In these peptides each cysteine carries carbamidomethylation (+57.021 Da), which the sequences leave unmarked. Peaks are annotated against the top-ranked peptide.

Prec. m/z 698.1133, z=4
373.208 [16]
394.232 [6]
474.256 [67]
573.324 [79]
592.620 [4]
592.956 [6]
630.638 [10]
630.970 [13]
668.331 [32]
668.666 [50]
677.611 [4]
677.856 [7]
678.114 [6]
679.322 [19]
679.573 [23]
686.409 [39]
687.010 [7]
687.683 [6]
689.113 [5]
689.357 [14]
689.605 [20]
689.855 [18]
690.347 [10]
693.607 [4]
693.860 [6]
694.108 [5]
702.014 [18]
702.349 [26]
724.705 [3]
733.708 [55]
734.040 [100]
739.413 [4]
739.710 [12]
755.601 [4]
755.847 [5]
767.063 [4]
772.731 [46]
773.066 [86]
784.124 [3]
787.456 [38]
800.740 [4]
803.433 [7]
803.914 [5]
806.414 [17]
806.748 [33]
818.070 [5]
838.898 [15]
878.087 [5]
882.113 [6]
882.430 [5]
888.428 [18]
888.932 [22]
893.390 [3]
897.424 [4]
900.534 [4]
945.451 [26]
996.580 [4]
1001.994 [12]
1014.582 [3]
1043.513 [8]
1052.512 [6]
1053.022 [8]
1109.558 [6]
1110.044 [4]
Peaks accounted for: y3 at 373.208, y4 at 474.256, y5 at 573.324, y6 at 686.409, y7 at 787.456, y7++ at 394.232, y8 at 900.534, y9 at 1014.582, b15++ at 838.898, b16++ at 888.428, b16+++ at 592.620, b17++ at 945.451, b17+++ at 630.638, b18++ at 1001.994, b18+++ at 668.331, b19++ at 1052.512, b19+++ at 702.014, b20+++ at 739.710, b21+++ at 772.731, b22+++ at 806.414, y9-H2O at 996.580, b19-H2O++ at 1043.513, parent-H2O++++ at 693.607, parent-NH3++++ at 693.860, b16+++ M+1 at 592.956, b17+++ M+1 at 630.970, b18+++ M+1 at 668.666, parent-NH3++++ M+1 at 694.108, b19+++ M+1 at 702.349, b21+++ M+1 at 773.066, b22+++ M+1 at 806.748, b16++ M+1 at 888.932, b19++ M+1 at 1053.022
Hits:
#1 TIRSEGYFGM[Oxidation]YRGAAVNLTLVTPEK (90%)
Modifications: oxidation on M10 | Molecular formula: C124H197N33O38S | Theoretical neutral mass: 2788.4218 Da | Mass error: +0.8 ppm | Intensity explained: 67% | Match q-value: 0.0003 | Protein: Mitochondrial glutamate carrier 1 (Slc25a22, Q9D6M3) | Observed mass: 2788.424 Da | Order taken from the database: T1-A15, P23-K25

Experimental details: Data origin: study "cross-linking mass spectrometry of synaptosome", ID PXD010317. organism=Mus musculus. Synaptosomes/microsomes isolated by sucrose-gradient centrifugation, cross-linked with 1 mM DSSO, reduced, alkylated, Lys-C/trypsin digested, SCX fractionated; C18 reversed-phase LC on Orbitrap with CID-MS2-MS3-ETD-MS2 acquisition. Experimental condition: run type: fraction series; strain: C57BL/6; material: hippocampus; extract: synaptosome fraction; treatment: DSSO cross-linking; fraction: SCX fraction 19. The digesting enzyme was trypsin. Mass spectrometer LTQ Orbitrap Elite, fragmentation CID.